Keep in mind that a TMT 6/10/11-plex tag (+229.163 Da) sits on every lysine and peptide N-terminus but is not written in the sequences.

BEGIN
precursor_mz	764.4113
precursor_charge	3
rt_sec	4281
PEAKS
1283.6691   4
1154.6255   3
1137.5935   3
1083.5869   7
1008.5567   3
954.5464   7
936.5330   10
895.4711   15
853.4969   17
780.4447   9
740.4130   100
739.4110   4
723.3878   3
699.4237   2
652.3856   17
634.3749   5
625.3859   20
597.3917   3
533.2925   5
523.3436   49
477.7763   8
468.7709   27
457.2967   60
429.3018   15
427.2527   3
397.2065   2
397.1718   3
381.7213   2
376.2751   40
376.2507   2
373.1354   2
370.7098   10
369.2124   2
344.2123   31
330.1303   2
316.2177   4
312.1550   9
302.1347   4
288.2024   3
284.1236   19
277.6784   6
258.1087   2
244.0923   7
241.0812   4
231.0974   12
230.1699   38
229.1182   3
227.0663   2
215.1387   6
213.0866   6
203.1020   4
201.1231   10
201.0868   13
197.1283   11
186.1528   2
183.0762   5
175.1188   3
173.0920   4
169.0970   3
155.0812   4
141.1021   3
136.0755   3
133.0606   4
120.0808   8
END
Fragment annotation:
376.2751 → y1+
523.3436 → y2+
652.3856 → y3+
780.4447 → y4+
895.4711 → y5+
1008.5567 → y6+
1137.5935 → y7+
344.2123 → b1+
457.2967 → b2+
625.3859 → b4+
740.4130 → b5+
853.4969 → b6+
954.5464 → b7+
1083.5869 → b8+
1154.6255 → b9+
1283.6691 → b10+
634.3749 → y3-H2O+
381.7213 → y4-H2O++
723.3878 → b5-NH3+
936.5330 → b7-H2O+
316.2177 → a1+
429.3018 → a2+
597.3917 → a4+
141.1021 → PA-CO internal
169.0970 → PA internal
173.0920 → EA-CO internal
183.0762 → EA-H2O internal
197.1283 → IT-H2O internal
201.0868 → EA internal
201.1231 → DI-CO internal
203.1020 → TE-CO internal
213.0866 → TE-H2O internal
215.1387 → IT internal
229.1182 → DI internal
231.0974 → TE internal
244.0923 → DQ internal
258.1087 → QE internal
284.1236 → PAD internal
302.1347 → TEA internal
330.1303 → EAE internal
373.1354 → DQE internal
397.2065 → LPAD internal
120.0808 → Imm-F
230.1699 → intact tag
Proposed peptide: NLPADITEAEIDQEFK (confidence 99%)
Modified residues: only the fixed ones; Monoisotopic mass: 2290.2098 Da; Precursor mass error: +1.0 ppm; Matched intensity: 85%; From protein: G3BP-like protein (KIW84_031958, A0A9D5AY48); Protein positions: 333-348; Observed mass: 2290.212 Da

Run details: The analysed material came from Lathyrus oleraceus subsp. oleraceus. Experimental condition: material: seed protein isolate. Digestion: trypsin. Spectra were recorded on Q Exactive using HCD fragmentation.